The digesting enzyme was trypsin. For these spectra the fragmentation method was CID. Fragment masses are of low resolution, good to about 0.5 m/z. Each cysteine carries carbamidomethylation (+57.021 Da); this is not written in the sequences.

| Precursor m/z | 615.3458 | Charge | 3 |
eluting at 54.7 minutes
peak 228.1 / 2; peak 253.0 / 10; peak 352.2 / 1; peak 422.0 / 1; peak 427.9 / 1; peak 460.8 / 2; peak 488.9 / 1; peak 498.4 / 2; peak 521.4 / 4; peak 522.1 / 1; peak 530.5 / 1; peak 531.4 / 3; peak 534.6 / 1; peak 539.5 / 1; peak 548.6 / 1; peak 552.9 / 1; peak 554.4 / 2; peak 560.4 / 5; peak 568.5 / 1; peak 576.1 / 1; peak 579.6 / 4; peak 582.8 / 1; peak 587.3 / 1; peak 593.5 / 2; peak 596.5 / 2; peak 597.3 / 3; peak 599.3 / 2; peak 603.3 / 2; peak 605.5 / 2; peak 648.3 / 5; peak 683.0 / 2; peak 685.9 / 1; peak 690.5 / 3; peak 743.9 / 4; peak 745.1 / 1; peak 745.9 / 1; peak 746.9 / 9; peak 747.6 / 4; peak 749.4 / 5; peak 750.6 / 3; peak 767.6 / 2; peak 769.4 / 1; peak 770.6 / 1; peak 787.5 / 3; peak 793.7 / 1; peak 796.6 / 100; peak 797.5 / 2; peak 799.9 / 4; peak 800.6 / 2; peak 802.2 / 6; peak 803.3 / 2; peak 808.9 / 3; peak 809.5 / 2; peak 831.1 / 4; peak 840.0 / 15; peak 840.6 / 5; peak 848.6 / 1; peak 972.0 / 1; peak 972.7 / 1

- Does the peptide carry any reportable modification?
  No, none to report.

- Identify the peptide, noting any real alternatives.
  VKPGDVLEGTVQRLVSF (prob. 99%)

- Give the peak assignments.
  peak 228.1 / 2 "none"; peak 253.0 / 10 "y_2"; peak 352.2 / 1 "none"; peak 422.0 / 1 "none"; peak 427.9 / 1 "none"; peak 460.8 / 2 "none"; peak 488.9 / 1 "none"; peak 498.4 / 2 "none"; peak 521.4 / 4 "none"; peak 522.1 / 1 "none"; peak 530.5 / 1 "none"; peak 531.4 / 3 "none"; peak 534.6 / 1 "none"; peak 539.5 / 1 "none"; peak 548.6 / 1 "none"; peak 552.9 / 1 "none"; peak 554.4 / 2 "none"; peak 560.4 / 5 "none"; peak 568.5 / 1 "none"; peak 576.1 / 1 "none"; peak 579.6 / 4 "none"; peak 582.8 / 1 "none"; peak 587.3 / 1 "none"; peak 593.5 / 2 "none"; peak 596.5 / 2 "none"; peak 597.3 / 3 "none"; peak 599.3 / 2 "none"; peak 603.3 / 2 "none"; peak 605.5 / 2 "none"; peak 648.3 / 5 "none"; peak 683.0 / 2 "none"; peak 685.9 / 1 "none"; peak 690.5 / 3 "b_13²⁺"; peak 743.9 / 4 "none"; peak 745.1 / 1 "none"; peak 745.9 / 1 "none"; peak 746.9 / 9 "b_14²⁺"; peak 747.6 / 4 "none"; peak 749.4 / 5 "y_6"; peak 750.6 / 3 "y_6 iso1"; peak 767.6 / 2 "none"; peak 769.4 / 1 "none"; peak 770.6 / 1 "none"; peak 787.5 / 3 "b_15-H2O²⁺"; peak 793.7 / 1 "none"; peak 796.6 / 100 "b_15²⁺"; peak 797.5 / 2 "none"; peak 799.9 / 4 "none"; peak 800.6 / 2 "none"; peak 802.2 / 6 "none"; peak 803.3 / 2 "none"; peak 808.9 / 3 "y_15²⁺"; peak 809.5 / 2 "none"; peak 831.1 / 4 "none"; peak 840.0 / 15 "b_16²⁺"; peak 840.6 / 5 "none"; peak 848.6 / 1 "none"; peak 972.0 / 1 "none"; peak 972.7 / 1 "none"

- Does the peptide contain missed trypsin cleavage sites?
  No cut occurred after R13, so the count is 1.

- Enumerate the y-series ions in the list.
  y2, y6 and y15.

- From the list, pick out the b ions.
  b13, b14, b15 and b16.